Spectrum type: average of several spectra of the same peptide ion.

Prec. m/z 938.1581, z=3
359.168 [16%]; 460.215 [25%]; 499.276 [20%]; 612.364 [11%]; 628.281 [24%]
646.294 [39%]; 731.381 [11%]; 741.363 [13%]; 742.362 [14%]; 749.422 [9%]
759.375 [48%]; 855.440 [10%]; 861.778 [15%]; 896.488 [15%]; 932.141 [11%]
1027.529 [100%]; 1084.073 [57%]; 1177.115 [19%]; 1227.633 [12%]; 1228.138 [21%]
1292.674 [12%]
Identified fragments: 499.276 (y5) | 612.364 (y6) | 749.422 (y7) | 896.488 (y8) | 1027.529 (y19++) | 1084.073 (y20++) | 1177.115 (y21++) | 1227.633 (y22++) | 359.168 (b3) | 460.215 (b4) | 646.294 (b5) | 759.375 (b6) | 628.281 (b5-H2O) | 741.363 (b6-H2O) | 731.381 (a6) | 932.141 (precursor-H2O+++) | 1228.138 (y22++ isotope)
Leading candidate: VMQTWLPASTALLEMMIFHLPSPAK
How sure: 0.90
PTMs: none | Intensity explained: 90% | Order not shown by the fragments: V1-Q3, P7-I17, P21-K25

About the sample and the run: organism=Zea mays. Peptides were fragmented with CID.